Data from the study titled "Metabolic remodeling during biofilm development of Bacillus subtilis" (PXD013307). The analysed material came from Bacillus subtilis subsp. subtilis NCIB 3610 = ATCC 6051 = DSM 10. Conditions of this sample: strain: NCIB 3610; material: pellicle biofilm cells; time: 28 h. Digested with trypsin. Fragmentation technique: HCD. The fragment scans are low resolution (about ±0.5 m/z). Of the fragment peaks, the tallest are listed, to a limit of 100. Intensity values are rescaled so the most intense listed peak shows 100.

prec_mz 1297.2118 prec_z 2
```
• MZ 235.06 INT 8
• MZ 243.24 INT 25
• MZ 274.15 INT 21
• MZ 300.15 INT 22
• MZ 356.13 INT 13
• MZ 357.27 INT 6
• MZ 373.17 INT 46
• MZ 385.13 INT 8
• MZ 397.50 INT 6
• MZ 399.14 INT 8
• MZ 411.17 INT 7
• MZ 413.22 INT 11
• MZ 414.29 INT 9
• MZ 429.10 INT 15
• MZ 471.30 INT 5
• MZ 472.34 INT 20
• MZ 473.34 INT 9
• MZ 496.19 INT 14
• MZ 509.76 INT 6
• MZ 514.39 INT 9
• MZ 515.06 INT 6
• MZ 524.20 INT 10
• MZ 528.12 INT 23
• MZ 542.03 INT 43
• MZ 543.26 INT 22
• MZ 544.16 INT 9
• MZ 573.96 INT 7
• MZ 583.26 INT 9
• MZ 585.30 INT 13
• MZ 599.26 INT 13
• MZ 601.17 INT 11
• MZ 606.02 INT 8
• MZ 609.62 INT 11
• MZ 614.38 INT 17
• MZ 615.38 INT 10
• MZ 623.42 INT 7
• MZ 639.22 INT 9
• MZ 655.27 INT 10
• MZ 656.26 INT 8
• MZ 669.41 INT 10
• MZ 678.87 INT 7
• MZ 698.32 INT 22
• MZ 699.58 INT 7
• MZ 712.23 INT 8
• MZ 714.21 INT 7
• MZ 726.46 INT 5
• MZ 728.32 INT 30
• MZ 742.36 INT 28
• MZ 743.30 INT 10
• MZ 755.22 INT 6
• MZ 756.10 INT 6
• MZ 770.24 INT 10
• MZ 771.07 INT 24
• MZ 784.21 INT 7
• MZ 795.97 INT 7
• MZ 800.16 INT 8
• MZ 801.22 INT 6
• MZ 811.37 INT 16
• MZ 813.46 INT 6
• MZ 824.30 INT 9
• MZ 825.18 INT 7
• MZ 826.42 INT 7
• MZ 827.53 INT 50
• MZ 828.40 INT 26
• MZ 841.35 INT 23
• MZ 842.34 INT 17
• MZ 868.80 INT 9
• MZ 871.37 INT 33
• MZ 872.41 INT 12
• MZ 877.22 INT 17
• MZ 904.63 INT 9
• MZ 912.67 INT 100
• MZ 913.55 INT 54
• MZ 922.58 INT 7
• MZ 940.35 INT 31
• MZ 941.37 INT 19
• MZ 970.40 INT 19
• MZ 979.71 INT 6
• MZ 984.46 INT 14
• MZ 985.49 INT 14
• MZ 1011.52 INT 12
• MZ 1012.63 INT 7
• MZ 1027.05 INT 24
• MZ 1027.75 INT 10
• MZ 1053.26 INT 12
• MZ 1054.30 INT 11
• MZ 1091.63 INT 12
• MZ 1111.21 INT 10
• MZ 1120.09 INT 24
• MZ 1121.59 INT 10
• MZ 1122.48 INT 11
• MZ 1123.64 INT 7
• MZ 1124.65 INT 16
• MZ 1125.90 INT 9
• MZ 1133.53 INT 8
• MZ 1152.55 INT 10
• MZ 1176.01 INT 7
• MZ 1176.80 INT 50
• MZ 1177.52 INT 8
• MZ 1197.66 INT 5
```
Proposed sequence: IELGEIDAVLANHPHIEQAAVVVR (confidence 0.99)
Mods: none
Error: +2.6 ppm
Intensity explained: 42%
Bonds covered: 19 of 23
Protein match: Dimodular nonribosomal peptide synthase (dhbF, P45745)
Protein positions: 865-888
Stretches of unproven order: I1-E2, N12-P14, V23-R24
Matched peaks:
274.15: y2
356.13: b3
373.17: y3
385.13: a4
413.22: b4
472.34: y4
473.34: y4 13C
524.20: b5-H2O
542.03: b5
543.26: y5
544.16: y5 13C
614.38: y6
655.27: b6
742.36: y7
743.30: y7 13C
770.24: b7
771.07: y14^2
813.46: a8
827.53: y15^2
841.35: b8
871.37: y8
872.41: y8 13C
912.67: y17^2
940.35: b9
941.37: b9 13C
984.46: y9
1121.59: y10
1124.65: b11
1176.01: y22^2